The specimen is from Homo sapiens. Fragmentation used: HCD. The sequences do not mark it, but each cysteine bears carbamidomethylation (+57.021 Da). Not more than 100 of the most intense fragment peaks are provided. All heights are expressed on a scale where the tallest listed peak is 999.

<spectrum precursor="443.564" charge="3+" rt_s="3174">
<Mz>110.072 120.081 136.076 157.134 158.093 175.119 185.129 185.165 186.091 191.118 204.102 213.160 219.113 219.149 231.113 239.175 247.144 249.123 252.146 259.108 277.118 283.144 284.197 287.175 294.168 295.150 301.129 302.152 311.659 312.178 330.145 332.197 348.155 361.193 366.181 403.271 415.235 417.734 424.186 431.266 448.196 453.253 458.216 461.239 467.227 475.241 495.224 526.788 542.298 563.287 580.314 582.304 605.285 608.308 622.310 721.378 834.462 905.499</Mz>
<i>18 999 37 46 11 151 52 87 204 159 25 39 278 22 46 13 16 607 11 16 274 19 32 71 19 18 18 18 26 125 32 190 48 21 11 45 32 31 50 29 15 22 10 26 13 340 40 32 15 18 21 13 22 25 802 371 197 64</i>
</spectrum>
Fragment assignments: 175.119 = y1 +R; 312.178 = y2 +H; 475.241 = y3 +Y; 622.310 = y4 +F; 311.659 = y4++; 721.378 = y5 +V; 361.193 = y5++; 834.462 = y6 +L; 417.734 = y6++; 905.499 = y7 +A; 453.253 = y7++; 526.788 = y8++ +F; 277.118 = b2 +FE; 424.186 = b3 +F; 495.224 = b4 +A; 608.308 = b5 +L; 158.093 = y1-NH3; 294.168 = y2-H2O; 295.150 = y2-NH3; 458.216 = y3-NH3; 605.285 = y4-NH3; 582.304 = y9-H2O++; 259.108 = b2-H2O; 249.123 = a2; 467.227 = a4; 580.314 = a5; 157.134 = internal AL-CO; 185.129 = internal AL; 185.165 = internal LV-CO; 191.118 = internal FA-CO; 213.160 = internal LV; 219.113 = internal FA; 219.149 = internal VF-CO; 247.144 = internal VF; 284.197 = internal ALV; 301.129 = internal YH; 330.145 = internal EFA-H2O; 332.197 = internal FAL; 348.155 = internal EFA; 431.266 = internal FALV; 448.196 = internal FYH; 461.239 = internal EFAL; 110.072 = Imm-H; 120.081 = Imm-F; 136.076 = Imm-Y
Sequences that fit: {"FEFALVFYHR": "99%"}
Modifications: none; Molecular formula: C67H89N15O14; Theoretical neutral mass: 1327.6713 Da; Share of listed intensity explained: 91%; Cleavages seen: 8 of 9; Protein match: Outer dynein arm-docking complex subunit 4 (ODAD4, Q96NG3); Taxon: Homo sapiens; Measured neutral mass: 1327.670 Da; Stretches of unproven order: F1-E2